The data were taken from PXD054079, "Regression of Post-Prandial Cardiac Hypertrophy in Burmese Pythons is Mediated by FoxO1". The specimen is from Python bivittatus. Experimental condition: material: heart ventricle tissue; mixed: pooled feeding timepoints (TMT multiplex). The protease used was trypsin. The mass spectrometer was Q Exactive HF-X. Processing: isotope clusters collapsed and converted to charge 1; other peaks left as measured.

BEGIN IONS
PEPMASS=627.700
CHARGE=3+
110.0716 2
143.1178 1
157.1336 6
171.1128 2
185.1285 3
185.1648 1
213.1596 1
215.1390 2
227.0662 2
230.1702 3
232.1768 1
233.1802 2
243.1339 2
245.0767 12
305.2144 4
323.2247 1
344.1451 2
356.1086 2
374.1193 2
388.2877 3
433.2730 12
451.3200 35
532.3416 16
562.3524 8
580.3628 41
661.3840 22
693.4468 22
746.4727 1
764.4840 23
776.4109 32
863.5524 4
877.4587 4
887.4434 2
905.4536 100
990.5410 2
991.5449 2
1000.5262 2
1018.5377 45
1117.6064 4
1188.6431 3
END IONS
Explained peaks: 451.3200 y1 +K(tmtpro); 580.3628 y2 +Q(deam); 693.4468 y3 +L; 764.4840 y4 +A; 863.5524 y5 +V; 433.2730 b1 +(tmtpro)-Q; 532.3416 b2 +V; 661.3840 b3 +E; 776.4109 b4 +D; 905.4536 b5 +E; 1018.5377 b6 +L; 1117.6064 b7 +V; 1188.6431 b8 +A; 562.3524 y2-H2O; 746.4727 y4-H2O; 887.4434 b5-H2O; 1000.5262 b6-H2O; 877.4587 a5; 990.5410 a6; 143.1178 int. VA-CO; 157.1336 int. AL-CO; 171.1128 int. VA; 185.1285 int. AL; 185.1648 int. LV-CO; 213.1596 int. LV; 215.1390 int. EL-CO; 227.0662 int. ED-H2O; 243.1339 int. EL; 245.0767 int. ED; 344.1451 int. VED; 356.1086 int. EDE-H2O; 374.1193 int. EDE; 305.2144 intact tag
Candidates:
  (tmtpro)-QVEDELVALQ(deam)K(tmtpro) [0.99]
PTMs: a TMTpro tag on the N-terminus, deamidation on Q10 and a TMTpro tag on K11 | Elemental formula: C71[13C]14H143N15[15N]4O27 | Monoisotopic mass: 1880.0752 Da | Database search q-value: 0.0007 | Protein match: Tropomyosin alpha-1 chain isoform X1 (LOC103049418, A0A9F2R1H3) | Taxon: Python bivittatus | Measured neutral mass: 1880.078 Da